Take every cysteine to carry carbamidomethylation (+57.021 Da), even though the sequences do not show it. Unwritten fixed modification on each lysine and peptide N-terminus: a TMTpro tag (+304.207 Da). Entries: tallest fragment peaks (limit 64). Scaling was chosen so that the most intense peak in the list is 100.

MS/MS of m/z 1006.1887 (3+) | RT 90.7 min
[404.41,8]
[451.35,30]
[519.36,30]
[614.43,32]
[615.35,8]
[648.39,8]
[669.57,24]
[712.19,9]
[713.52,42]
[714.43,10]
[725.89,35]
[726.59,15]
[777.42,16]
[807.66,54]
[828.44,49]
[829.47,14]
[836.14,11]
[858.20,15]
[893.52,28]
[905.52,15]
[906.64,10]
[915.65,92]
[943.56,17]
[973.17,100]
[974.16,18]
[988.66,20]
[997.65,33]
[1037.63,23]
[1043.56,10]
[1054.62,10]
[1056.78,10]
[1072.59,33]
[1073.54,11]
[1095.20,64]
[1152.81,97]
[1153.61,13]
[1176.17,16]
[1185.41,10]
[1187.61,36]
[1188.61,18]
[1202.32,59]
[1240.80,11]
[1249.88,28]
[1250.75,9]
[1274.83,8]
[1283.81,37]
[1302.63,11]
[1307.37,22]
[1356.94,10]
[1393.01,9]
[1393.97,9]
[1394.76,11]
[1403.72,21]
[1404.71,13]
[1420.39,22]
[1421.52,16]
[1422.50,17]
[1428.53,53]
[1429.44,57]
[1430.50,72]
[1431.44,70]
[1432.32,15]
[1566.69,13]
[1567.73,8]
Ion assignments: 451.35 -> y_1, 614.43 -> y_2, 713.52 -> y_3, 828.44 -> y_4, 943.56 -> y_5, 1072.59 -> y_6, 1187.61 -> y_7, 1302.63 -> y_8, 1403.72 -> y_9, 1566.69 -> y_10, 1056.78 -> y_12^2, 1185.41 -> y_14^2, 1249.88 -> y_15^2, 1307.37 -> y_16^2, 404.41 -> b_1, 519.36 -> b_2, 648.39 -> b_3, 777.42 -> b_4, 905.52 -> b_5, 669.57 -> b_6^2, 725.89 -> b_7^2, 807.66 -> b_8^2, 858.20 -> b_9^2, 915.65 -> b_10^2, 973.17 -> b_11^2, 1037.63 -> b_12^2, 1095.20 -> b_13^2, 1152.81 -> b_14^2, 1202.32 -> b_15^2, 1283.81 -> b_16^2, 1054.62 -> y_6-H2O, 1176.17 -> y_14-H2O^2, 1240.80 -> y_15-H2O^2, 1274.83 -> b_16-H2O^2, 615.35 -> y_2+i, 714.43 -> y_3+i, 829.47 -> y_4+i, 906.64 -> b_5+i, 1073.54 -> y_6+i, 1188.61 -> y_7+i, 1404.71 -> y_9+i, 1567.73 -> y_10+i
Putative peptide: VDEEQKLYTDDEDDVYK
Confidence: high
Alternatives: nothing close
Precursor mass error: +2.0 ppm | Explained intensity: 69% | Backbone bonds with an ion: 16 of 16 | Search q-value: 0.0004 | Neutral mass: 3015.544 Da

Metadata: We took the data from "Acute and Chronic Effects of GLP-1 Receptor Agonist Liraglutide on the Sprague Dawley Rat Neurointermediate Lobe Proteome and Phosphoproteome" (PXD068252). Taxon: Rattus norvegicus. The sample: material: neurointermediate lobe of pituitary; strain: Sprague Dawley; fraction: 10. Peptides were produced with trypsin as the protease. How were the spectra acquired? On Orbitrap Fusion Lumos, using CID. Fragment tolerance: 0.5 m/z.